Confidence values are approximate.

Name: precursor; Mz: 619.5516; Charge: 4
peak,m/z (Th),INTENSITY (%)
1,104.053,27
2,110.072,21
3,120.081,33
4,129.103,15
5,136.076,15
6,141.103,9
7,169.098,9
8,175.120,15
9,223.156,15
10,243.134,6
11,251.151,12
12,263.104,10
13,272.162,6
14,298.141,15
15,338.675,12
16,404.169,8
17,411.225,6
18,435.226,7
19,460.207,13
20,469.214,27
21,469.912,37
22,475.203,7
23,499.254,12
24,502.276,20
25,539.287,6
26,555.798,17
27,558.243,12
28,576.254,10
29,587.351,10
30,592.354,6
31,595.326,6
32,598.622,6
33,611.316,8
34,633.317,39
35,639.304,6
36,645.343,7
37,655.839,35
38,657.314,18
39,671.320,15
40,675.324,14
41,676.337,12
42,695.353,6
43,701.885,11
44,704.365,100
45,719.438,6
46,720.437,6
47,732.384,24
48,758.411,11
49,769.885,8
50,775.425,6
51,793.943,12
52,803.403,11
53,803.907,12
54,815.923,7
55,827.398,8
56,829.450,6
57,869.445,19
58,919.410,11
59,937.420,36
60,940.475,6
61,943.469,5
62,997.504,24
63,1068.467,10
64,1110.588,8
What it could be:
1. EHHATVFDMPAELGAHVMGAAQR	high, 99%
Chemical formula: C106H163N33O32S2; Calculated mass: 2474.1583 Da; Cleavages seen: 16 of 22; Species: Nitratidesulfovibrio vulgaris; Measured neutral mass: 2474.177 Da
Peak annotations:
immonium M	104.053
immonium H	110.072
immonium F	120.081
PA-CO internal	141.103
PA internal	169.098
y1+	175.120
EL internal	243.134
FD internal	263.104
ATV internal	272.162
PAE internal	298.141
b3+	404.169
PAEL internal	411.225
y8++	435.226
b8-H2O++	460.207
b8++	469.214
y14+++	469.912
b4+	475.203
y10++	499.254
y5+	502.276
PAELGA internal	539.287
y11++	555.798
b5-H2O+	558.243
b5+	576.254
y12-H2O++	611.316
y6+	633.317
y13++	655.839
b6-H2O+	657.314
b6+	675.324
y14-H2O++	695.353
y14++	704.365
y7+	732.384
y15++	769.885
y16++	827.398
y8+	869.445
b8-H2O+	919.410
b8+	937.420
y9+	940.475
y10+	997.504
b9+	1068.467
y11+	1110.588

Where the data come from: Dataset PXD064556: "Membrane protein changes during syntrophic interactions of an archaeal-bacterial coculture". Organisms in this study: Nitratidesulfovibrio vulgaris str. Hildenborough and Methanococcus maripaludis S2. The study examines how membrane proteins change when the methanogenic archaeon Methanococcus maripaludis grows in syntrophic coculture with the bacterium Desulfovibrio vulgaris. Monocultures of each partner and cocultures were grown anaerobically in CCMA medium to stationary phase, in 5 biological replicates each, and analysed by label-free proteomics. Experimental condition: material: whole cells; medium: CCMA medium, anaerobic, 37 °C; time: stationary phase. Enzyme: trypsin. Measured on Orbitrap Exploris 480 (HCD).